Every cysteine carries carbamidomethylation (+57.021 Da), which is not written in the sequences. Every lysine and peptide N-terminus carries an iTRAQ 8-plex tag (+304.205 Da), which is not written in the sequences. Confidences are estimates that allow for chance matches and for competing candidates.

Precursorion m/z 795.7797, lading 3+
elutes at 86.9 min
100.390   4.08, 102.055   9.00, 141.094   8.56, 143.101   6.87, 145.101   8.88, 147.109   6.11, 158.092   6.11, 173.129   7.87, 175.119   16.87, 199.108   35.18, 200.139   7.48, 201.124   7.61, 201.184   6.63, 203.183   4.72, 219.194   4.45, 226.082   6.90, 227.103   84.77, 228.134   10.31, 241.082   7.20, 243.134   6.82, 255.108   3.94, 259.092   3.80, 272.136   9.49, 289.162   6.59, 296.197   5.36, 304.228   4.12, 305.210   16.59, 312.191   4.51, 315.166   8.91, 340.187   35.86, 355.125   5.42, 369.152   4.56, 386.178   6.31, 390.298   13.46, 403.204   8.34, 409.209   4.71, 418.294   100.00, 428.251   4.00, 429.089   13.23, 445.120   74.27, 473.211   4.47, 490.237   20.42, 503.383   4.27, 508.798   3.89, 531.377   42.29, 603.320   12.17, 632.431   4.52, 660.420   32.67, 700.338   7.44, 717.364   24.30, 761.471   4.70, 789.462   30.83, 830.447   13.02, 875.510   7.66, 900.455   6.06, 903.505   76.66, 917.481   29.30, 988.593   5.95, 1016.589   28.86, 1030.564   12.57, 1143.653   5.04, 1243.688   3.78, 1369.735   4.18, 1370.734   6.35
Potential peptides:
#1 IIEENIPELLSLNLSNNR	99%
PTMs: only the fixed ones | Formula: C97[13C]7H177N28[15N]O34 | Calculated monoisotopic mass: 2384.3218 Da | Intensity explained: 81% | Measured neutral mass: 2384.317 Da
Assigned peaks: 418.29 [b1], 227.10 [int(PE)], 903.51 [b5], 531.38 [b2], 340.19 [int(IPE)], 199.11 [int(PE-CO)], 660.42 [b3], 789.46 [b4], 917.48 [y8], 1016.59 [b6], 717.36 [y6], 490.24 [y4], 175.12 [y1], 305.21 [cleaved tag], 390.30 [a1], 830.45 [y7], 1030.56 [y9], 603.32 [y5], 228.13 [int(NI)], 272.14 [y2-NH3], 102.06 [imm E], 315.17 [int(SLN)], 403.20 [y3], 173.13 [int(LS-CO)], 875.51 [a5], 201.12 [int(LS)], 200.14 [int(NI-CO)], 700.34 [y6-NH3], 241.08 [int(EE-H2O)], 243.13 [int(IE)], 289.16 [y2], 1370.73 [y12 13C], 386.18 [y3-NH3], 158.09 [y1-NH3], 900.46 [y8-NH3], 988.59 [a6], 1143.65 [y10], 761.47 [a4], 632.43 [a3], 473.21 [y4-NH3], 503.38 [a2], 1369.74 [y12], 428.25 [int(LSLN)], 259.09 [int(EE)]

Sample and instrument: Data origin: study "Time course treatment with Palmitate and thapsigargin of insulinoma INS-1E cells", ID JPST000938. The sample was prepared from Rattus rattus. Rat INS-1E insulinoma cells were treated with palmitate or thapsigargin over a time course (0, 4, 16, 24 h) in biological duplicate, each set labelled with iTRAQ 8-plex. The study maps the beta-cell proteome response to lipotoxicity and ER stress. The protein sample was treated with trypsin for digestion. Instrument: LTQ Orbitrap Velos (fragmentation by HCD).